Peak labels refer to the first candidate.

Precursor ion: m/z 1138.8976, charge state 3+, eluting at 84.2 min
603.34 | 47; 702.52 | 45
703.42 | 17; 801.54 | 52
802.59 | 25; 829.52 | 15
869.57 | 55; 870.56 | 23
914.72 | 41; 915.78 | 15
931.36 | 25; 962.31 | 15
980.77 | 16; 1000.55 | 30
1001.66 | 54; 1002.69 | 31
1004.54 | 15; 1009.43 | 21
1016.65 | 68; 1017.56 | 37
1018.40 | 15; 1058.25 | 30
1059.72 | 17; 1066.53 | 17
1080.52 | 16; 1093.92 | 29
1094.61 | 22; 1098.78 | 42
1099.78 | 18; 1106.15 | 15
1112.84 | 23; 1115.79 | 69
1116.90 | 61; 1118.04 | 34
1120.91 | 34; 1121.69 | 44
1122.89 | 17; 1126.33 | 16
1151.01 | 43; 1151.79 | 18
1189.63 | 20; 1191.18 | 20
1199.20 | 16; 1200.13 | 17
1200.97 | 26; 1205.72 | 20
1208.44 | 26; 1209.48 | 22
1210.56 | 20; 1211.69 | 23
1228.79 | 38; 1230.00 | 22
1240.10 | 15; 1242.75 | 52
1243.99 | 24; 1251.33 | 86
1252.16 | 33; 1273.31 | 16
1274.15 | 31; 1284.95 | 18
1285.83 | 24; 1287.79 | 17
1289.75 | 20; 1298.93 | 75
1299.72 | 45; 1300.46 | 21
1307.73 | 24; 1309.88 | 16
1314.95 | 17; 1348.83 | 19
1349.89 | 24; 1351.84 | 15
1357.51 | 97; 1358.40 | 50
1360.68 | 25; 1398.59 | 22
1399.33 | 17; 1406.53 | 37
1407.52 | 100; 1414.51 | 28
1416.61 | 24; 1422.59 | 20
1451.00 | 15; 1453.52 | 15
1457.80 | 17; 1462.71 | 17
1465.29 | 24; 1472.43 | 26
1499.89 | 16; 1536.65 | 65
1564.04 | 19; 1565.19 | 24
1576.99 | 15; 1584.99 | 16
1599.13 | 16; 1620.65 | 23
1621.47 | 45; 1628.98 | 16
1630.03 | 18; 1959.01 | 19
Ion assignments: 603.34 -> y5, 702.52 -> y6, 801.54 -> y7, 914.72 -> y8, 1001.66 -> y9, 1115.79 -> y10, 1228.79 -> y11, 1200.13 -> y22 2+, 1453.52 -> y26 2+, 869.57 -> b8, 1016.65 -> b9, 1285.83 -> b12, 1959.01 -> b18, 1151.01 -> b21 2+, 1251.33 -> b23 2+, 1307.73 -> b24 2+, 1357.51 -> b25 2+, 1298.93 -> b24-H2O 2+, 703.42 -> y6 isotope, 802.59 -> y7 isotope, 870.56 -> b8 isotope, 915.78 -> y8 isotope, 1002.69 -> y9 isotope, 1017.56 -> b9 isotope, 1116.90 -> y10 isotope
Sequence: LPEGIEMVM(+15.99)PGDNVTMEVDLINSIVVEEGLR
Estimated confidence: likely, 70%
Competing matches: LPEGIEMVMPGDNVTM(+15.99)EVDLINSIVVEEGLR (unlikely, 20%); LPEGIEM(+15.99)VMPGDNVTMEVDLINSIVVEEGLR (unlikely, 10%)
Protein: Elongation factor Tu (tuf1, Q18CE4)
Protein's organism: Clostridioides difficile

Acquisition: Sample species: Clostridioides difficile 630. Experimental condition: strain: 630Δerm; material: cells; extract: cytosolic protein fraction; medium: brain heart infusion (BHI) complex medium; time: late exponential phase; internal standard: 15N-labelled cells grown on 15N-CDCM. The protein sample was treated with trypsin for digestion. The instrument in this experiment was LTQ Orbitrap Velos; ions were fragmented by CID. MS2 resolution: low (0.5 m/z tolerance).